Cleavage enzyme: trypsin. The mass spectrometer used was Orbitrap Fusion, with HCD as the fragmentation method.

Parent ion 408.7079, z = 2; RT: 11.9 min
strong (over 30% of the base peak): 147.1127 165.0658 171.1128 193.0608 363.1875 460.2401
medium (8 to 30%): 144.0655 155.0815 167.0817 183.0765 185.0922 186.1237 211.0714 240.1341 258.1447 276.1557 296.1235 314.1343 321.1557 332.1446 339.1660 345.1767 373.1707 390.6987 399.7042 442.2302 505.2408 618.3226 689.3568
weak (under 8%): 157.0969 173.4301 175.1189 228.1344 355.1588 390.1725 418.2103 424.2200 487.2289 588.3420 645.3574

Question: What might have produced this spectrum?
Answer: [Acetyl]-EGKPSEK (strong)

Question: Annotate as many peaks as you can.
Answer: a1 144.0655, y1 147.1127, internal-PS-28 157.0969, internal-PS-18 167.0817, internal-PS 185.0922, internal-GK 186.1237, b2-18 211.0714, y2-18 258.1447, y2 276.1557, internal-PSE-18 296.1235, internal-PSE 314.1343, b3-18 339.1660, y3-18 345.1767, y3 363.1875, p-18^2 399.7042, y4-18 442.2302, y4 460.2401, y6 645.3574